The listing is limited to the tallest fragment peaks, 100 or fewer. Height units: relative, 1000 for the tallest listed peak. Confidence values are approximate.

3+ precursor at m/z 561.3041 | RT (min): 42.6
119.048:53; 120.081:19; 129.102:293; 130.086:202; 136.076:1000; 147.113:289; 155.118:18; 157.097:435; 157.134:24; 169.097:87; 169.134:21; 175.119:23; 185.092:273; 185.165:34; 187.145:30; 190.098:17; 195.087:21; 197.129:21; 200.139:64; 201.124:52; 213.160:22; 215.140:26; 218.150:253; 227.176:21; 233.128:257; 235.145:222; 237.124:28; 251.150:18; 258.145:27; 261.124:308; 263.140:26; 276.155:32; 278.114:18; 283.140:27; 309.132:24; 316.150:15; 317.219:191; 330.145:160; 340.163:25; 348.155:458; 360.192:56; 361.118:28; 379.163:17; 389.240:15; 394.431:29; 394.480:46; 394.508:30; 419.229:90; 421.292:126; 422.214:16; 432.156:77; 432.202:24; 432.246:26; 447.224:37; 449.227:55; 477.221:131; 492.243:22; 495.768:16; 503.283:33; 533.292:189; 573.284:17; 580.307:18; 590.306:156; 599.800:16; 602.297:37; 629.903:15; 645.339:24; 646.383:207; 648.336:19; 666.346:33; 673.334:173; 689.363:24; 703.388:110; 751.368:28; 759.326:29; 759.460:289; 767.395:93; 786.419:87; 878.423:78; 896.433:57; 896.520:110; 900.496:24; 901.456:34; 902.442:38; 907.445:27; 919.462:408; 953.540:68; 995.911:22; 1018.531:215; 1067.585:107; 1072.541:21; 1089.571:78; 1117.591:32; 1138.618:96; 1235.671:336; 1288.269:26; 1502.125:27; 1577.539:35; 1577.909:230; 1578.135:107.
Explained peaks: 129.102 y1-H2O; 130.086 y1-NH3; 136.076 imm Y; 147.113 y1; 157.097 a2; 169.097 internal PA; 169.134 internal VP-CO; 185.092 b2; 187.145 internal IT-CO; 195.087 internal GH; 197.129 internal VP; 200.139 y2-H2O; 201.124 y2-NH3; 215.140 internal IT; 218.150 y2; 227.176 internal LI; 233.128 internal PY-CO; 235.145 internal YV-CO; 251.150 internal HL; 258.145 y5-H2O++; 261.124 internal PY; 263.140 internal YV; 283.140 internal PAN; 309.132 internal NGH; 316.150 internal TDV; 317.219 y3; 330.145 b3-H2O; 340.163 internal PANG; 348.155 b3; 360.192 internal PYV; 419.229 a4; 422.214 internal NGHL; 432.246 y4; 447.224 b4; 477.221 internal PANGH; 533.292 y5; 590.306 internal PANGHL; 646.383 y6; 759.460 y7; 896.520 y8; 953.540 y9; 1067.585 y10; 1138.618 y11; 1235.671 y12
Peptide: SPYVPANGHLITDVAK (confidence 99%)
PTMs: none | Elemental formula: C76H120N20O23 | Theoretical neutral mass: 1680.8835 Da | Error: +4.1 ppm | Explained intensity: 69% | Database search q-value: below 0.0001 | Protein: Putative alpha-actinin (G4VBW4) | Taxon: Schistosoma mansoni | Precursor neutral mass: 1680.890 Da | Residues the ladder does not order: S1-P2

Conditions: Species: Schistosoma mansoni. Sample details: material: esophageal fragment; time: adult, 45 days after mouse infection. Protease: trypsin.